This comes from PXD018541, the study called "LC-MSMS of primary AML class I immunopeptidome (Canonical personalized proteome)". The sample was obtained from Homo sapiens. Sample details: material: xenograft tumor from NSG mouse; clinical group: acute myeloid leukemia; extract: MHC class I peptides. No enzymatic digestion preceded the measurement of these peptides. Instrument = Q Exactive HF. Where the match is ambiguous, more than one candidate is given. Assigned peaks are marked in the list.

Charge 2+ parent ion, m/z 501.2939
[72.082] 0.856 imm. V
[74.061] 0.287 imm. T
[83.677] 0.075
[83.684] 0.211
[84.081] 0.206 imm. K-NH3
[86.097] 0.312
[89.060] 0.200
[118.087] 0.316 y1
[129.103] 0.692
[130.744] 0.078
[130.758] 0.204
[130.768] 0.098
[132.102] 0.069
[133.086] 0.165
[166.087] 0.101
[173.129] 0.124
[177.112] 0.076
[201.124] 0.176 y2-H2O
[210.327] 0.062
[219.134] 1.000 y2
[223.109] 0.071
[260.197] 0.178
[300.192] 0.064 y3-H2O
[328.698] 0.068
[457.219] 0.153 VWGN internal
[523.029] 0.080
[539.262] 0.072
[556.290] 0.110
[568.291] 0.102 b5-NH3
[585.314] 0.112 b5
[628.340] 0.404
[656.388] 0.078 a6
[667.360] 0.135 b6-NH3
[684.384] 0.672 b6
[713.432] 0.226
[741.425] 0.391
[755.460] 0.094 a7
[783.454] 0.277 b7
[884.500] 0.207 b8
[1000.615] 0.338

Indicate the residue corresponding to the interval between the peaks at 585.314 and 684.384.
A residue mass of 99.068, that of valine (V), matches the observed gap of 99.070.

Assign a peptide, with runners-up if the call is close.
KVWGNVVTV
Probability: 99%

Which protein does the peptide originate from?
Heterogeneous nuclear ribonucleoprotein R (HNRNPR, O43390), residues 315 to 323.

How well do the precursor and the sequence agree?
Referenced to the computed m/z of 501.2926, the error is +2.7 ppm.